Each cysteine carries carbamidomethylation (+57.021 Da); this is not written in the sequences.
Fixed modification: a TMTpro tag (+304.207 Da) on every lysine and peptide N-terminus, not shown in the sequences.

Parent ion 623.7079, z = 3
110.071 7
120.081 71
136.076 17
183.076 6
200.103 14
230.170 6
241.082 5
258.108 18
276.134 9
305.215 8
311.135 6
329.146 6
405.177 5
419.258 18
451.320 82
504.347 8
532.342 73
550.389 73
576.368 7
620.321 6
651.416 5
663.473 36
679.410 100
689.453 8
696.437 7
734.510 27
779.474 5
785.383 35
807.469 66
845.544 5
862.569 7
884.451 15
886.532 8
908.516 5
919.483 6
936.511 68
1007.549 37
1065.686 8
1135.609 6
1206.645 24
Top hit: NIFQEAQALVK
Conf.: 99%
Other contenders: nothing close
Precursor mass error: +0.1 ppm; Matched intensity: 85%; Organism: Rattus norvegicus; Precursor neutral mass: 1868.102 Da; Residues the ladder does not order: none
Fragment assignments:
110.071 7 none
120.081 71 immonium F
136.076 17 none
183.076 6 none
200.103 14 AQ internal
230.170 6 none
241.082 5 none
258.108 18 QE internal
276.134 9 FQ internal
305.215 8 whole tag
311.135 6 QEA-H2O internal
329.146 6 QEA internal
405.177 5 FQE internal
419.258 18 b1
451.320 82 y1
504.347 8 a2
532.342 73 b2
550.389 73 y2
576.368 7 none
620.321 6 none
651.416 5 a3
663.473 36 y3
679.410 100 b3
689.453 8 none
696.437 7 none
734.510 27 y4
779.474 5 a4
785.383 35 none
807.469 66 b4
845.544 5 y5-NH3
862.569 7 y5
884.451 15 none
886.532 8 none
908.516 5 a5
919.483 6 b5-NH3
936.511 68 b5
1007.549 37 b6
1065.686 8 none
1135.609 6 b7
1206.645 24 b8

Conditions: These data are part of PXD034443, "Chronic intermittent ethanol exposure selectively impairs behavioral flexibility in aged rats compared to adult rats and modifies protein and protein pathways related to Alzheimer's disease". The sample was obtained from Rattus norvegicus. Recorded for this sample: material: hippocampus; time: aged (70 weeks old at start); tmt mix: ethanol gavage and water gavage rats; fraction: 13. Protease used: trypsin. Tandem mass spectra were obtained on Q Exactive HF.